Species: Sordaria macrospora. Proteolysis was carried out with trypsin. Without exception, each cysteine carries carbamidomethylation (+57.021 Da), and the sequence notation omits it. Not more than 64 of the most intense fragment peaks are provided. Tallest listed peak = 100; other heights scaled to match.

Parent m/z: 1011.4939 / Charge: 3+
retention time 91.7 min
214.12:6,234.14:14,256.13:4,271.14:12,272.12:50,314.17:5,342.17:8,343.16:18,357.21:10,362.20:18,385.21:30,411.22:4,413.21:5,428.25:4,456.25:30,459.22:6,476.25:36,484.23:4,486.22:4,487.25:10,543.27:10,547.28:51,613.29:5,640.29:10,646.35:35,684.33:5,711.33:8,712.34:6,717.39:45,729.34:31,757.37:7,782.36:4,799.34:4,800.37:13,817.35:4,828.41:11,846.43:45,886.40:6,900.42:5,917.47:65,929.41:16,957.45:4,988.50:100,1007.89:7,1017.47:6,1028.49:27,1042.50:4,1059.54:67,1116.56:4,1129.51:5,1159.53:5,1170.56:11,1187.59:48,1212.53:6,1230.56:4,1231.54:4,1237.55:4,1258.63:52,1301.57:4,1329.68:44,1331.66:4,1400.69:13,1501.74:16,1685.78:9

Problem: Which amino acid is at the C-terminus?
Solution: It is lysine (K).

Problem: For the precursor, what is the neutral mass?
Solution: Taking the proton mass 1.00728 off the m/z and then multiplying by 3 gives 3031.460 Da.

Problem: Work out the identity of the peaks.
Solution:
mz,ion
988.50,y11
1059.54,y12
917.47,y10
1258.63,y14
547.28,y6
272.12,b3
1187.59,y13
717.39,y8
846.43,y9
1329.68,y15
476.25,y5
646.35,y7
729.34,b8
456.25,b5
385.21,b4
1028.49,b11
343.16,internal AAAE
362.20,y4
929.41,b10
1501.74,y17
234.14,y2
1400.69,y16
800.37,b9
271.14,internal AAQ
828.41,y9-H2O
1170.56,y13-NH3
543.27,b6
357.21,a4
640.29,b7-H2O
1685.78,b18-H2O
342.17,internal AAAQ
711.33,b8-H2O
459.22,y5-NH3
214.12,internal AAA
314.17,internal AEI
900.42,y10-NH3
428.25,a5
782.36,b9-H2O
1230.56,b13
1042.50,y12-NH3

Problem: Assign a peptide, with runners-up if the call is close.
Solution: AAEIASN(deam)AAEVTTETATAAAQAAAEAVANGASK
Match confidence: 98%